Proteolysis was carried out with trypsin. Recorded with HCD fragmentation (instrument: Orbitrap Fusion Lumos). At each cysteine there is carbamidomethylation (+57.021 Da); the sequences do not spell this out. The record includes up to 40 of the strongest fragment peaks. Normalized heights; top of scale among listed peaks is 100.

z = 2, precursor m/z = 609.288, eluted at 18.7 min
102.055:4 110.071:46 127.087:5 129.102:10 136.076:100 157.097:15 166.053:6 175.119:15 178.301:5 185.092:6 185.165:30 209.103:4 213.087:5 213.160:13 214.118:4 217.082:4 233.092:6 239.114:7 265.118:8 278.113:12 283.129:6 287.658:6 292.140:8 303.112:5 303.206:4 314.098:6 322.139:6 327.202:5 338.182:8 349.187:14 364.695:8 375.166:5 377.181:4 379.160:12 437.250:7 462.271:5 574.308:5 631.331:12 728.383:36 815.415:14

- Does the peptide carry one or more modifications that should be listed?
  Yes: cyclisation to pyroglutamate on the N-terminus.

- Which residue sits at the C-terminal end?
  R (arginine).

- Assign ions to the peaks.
  m/z 175.119: y1
m/z 338.182: y2
m/z 437.250: y3
m/z 574.308: y4
m/z 631.331: y5
m/z 728.383: y6
m/z 364.695: y6 2+
m/z 815.415: y7
m/z 157.097: int SP-CO
m/z 185.092: int SP
m/z 292.140: int PGH
m/z 322.139: int AYS
m/z 379.160: int GAYS
m/z 110.071: imm. H
m/z 136.076: imm. Y

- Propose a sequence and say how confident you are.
  1. [-17.0265]-QGAYSPGHVYR - firm

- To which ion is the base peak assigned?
  m/z 136.076 corresponds to imm. Y, i.e. the immonium ion of tyrosine.

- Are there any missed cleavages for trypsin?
  None present.

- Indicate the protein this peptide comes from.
  beta-N-acetylhexosaminidase (O3P69_016133, A0AAW0SHX7), residues 226 to 236.